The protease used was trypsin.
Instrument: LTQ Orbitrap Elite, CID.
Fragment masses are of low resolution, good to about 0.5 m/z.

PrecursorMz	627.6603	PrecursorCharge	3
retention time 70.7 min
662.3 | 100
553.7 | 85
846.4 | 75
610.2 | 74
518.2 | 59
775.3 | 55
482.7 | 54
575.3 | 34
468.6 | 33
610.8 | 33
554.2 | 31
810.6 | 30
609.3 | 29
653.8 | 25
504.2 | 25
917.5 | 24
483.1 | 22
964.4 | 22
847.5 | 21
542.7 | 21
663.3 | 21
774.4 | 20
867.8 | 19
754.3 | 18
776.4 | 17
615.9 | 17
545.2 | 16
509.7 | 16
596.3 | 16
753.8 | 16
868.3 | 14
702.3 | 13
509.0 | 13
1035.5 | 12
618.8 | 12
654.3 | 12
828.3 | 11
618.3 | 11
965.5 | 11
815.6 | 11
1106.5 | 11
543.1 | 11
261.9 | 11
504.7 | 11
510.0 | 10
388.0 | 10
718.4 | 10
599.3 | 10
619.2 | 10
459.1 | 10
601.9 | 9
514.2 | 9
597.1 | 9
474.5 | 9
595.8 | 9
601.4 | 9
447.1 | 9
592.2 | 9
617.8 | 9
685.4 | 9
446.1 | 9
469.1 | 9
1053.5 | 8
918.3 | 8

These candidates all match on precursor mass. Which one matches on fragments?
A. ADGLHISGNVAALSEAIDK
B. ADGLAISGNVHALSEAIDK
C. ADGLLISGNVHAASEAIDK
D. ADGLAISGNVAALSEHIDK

Answer A: ADGLHISGNVAALSEAIDK.

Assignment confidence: 99%
What each peak is: 446.1 y4; 575.3 y5 +E; 662.3 y6 +S; 775.3 y7 +L; 846.4 y8 +A; 917.5 y9 +A; 459.1 y9^2; 964.4 b10; 482.7 b10^2; 1035.5 b11 +A; 518.2 b11^2; 1106.5 b12 +A; 553.7 b12^2; 610.2 b13^2 +L; 653.8 b14^2 +S; 718.4 b15^2 +E; 753.8 b16^2 or y15-18^2; 810.6 b17^2 or y16-18^2; 663.3 y6+i; 776.4 y7+i; 847.5 y8+i; 965.5 b10+i